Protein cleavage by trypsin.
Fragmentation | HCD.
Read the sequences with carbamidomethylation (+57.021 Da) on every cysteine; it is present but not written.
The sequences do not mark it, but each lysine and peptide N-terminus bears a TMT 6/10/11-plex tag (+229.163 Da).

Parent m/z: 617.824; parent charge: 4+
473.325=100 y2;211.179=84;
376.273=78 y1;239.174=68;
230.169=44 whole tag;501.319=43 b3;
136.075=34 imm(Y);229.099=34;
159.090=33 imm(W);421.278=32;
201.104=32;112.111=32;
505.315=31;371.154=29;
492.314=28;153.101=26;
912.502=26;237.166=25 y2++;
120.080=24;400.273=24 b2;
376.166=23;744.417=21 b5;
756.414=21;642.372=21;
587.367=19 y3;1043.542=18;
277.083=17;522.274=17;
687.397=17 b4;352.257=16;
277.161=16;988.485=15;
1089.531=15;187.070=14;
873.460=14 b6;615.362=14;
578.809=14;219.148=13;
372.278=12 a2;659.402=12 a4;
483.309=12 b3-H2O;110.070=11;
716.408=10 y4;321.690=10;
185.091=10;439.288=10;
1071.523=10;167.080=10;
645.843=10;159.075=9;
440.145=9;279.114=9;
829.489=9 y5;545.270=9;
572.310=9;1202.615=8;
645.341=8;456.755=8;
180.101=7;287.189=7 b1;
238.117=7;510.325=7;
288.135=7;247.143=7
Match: GITWGEETLMEYLENPK (probable)
Modified residues: only the fixed ones
Monoisotopic mass: 2467.2711 Da
Backbone bonds with an ion: 11 of 16